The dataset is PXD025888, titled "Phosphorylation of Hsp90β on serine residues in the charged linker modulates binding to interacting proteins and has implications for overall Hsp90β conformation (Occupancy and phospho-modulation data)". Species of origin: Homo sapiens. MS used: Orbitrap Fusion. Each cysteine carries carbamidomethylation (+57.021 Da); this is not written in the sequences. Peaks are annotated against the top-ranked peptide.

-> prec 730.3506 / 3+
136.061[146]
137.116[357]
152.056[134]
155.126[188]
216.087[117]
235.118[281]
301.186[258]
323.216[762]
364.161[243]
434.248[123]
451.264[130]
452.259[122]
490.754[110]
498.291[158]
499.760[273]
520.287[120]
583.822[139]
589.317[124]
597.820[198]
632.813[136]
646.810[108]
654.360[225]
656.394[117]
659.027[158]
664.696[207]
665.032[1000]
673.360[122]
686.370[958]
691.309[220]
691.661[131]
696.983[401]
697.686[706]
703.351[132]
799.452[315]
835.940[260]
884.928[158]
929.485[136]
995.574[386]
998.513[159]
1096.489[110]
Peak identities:
* 155.13 = y1+ +K[Label:13C(6)15N(2)]
* 323.22 = y3+ +PA
* 452.26 = y4+ +E
* 589.32 = y5+ +H
* 686.37 = y6+ +P
* 799.45 = y7+ +L
* 995.57 = y9+ +PV
* 498.29 = y9++
* 451.26 = b4+
* 137.12 = y1-H2O+
* 434.25 = y4-H2O+
* 520.29 = b5-H3PO4+
* 656.39 = b6-H3PO4+
* 929.49 = b9-H3PO4+
* 1096.49 = b10-H3PO4+
* 646.81 = b12-H3PO4++
* 703.35 = b13-H3PO4++
* 884.93 = b16-H3PO4++
* 697.69 = parent-H3PO4+++
* 235.12 = PH internal
* 364.16 = PHE internal
* 673.36 = PVLPHE internal
Assignment: VR[Label:13C(6)15N(4)]ANS[Phospho]K[Label:13C(6)15N(2)]SEGS[Phospho]PVLPHEPAK[Label:13C(6)15N(2)]
Certainty: 0.75
Other possibilities: VR[Label:13C(6)15N(4)]ANSK[Label:13C(6)15N(2)]S[Phospho]EGS[Phospho]PVLPHEPAK[Label:13C(6)15N(2)] (prob. 0.15); VR[Label:13C(6)15N(4)]ANS[Phospho]K[Label:13C(6)15N(2)]S[Phospho]EGSPVLPHEPAK[Label:13C(6)15N(2)] (prob. 0.10)
These differ only in where the modification sits.
Species: Homo sapiens